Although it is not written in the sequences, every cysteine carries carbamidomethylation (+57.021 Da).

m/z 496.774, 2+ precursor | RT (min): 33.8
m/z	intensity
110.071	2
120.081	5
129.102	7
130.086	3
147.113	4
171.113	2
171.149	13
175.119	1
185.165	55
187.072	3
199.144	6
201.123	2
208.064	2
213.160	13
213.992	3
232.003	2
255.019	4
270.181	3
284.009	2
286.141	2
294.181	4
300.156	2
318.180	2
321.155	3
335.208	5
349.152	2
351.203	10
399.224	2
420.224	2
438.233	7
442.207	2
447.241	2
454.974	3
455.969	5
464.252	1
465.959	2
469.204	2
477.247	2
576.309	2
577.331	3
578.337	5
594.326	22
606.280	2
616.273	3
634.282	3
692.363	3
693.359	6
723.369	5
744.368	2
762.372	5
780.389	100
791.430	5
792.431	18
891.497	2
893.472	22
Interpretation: VLGEVGSGFK (0.99)
Elemental formula: C45H73N11O14 | Bond coverage: 8 of 9 | Precursor neutral mass: 991.533 Da | Residues whose order the peaks leave open: V5-G6
Identified fragments:
ion	m/z
y1	147.113
y2	294.181
y3	351.203
y4	438.233
y6	594.326
y7	723.369
y8	780.389
y9	893.472
y9(2+)	447.241
b2	213.160
b3	270.181
b4	399.224
y1-18	129.102
y1-17	130.086
y4-18	420.224
y5-18	477.247
y6-18	576.309
y8-18	762.372
a2	185.165
LG internal	171.113
GE internal	187.072
GEV internal	286.141
LGE internal	300.156
GSGF internal	349.152
imm(F)	120.081

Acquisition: The sample was prepared from Homo sapiens. Method used for fragmentation: HCD.